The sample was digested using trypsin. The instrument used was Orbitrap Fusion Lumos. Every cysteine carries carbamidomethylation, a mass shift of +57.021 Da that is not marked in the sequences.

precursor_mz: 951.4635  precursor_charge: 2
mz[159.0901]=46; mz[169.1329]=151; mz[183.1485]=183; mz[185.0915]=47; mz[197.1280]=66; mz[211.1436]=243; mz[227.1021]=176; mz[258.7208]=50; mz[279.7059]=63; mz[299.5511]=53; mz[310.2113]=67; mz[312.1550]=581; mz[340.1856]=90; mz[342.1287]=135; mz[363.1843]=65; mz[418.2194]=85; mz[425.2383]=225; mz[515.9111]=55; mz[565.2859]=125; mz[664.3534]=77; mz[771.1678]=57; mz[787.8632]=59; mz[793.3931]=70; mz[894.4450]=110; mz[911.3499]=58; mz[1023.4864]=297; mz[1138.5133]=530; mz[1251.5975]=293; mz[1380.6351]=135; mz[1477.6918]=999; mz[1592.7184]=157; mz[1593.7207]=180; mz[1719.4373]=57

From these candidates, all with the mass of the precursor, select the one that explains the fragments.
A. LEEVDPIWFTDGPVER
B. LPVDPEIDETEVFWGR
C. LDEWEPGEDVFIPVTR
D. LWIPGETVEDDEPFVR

It is B, LPVDPEIDETEVFWGR. Matches (b and y ions) = 0 for A, 14 for B, 0 for C and 0 for D.

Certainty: 99%
Assigned peaks:
Imm-W	159.09
int. PV-CO	169.13
a2	183.15
int. PV	197.13
b2	211.14
int. PE	227.10
b3	310.21
int. PVD	312.16
int. PEI	340.19
int. DPE	342.13
y3	418.22
b4	425.24
y4	565.29
y5	664.35
y13-H2O(2+)	787.86
y6	793.39
y7	894.45
y8	1023.49
y9	1138.51
y10	1251.60
y11	1380.64
y12	1477.69
y13	1592.72
y13+i	1593.72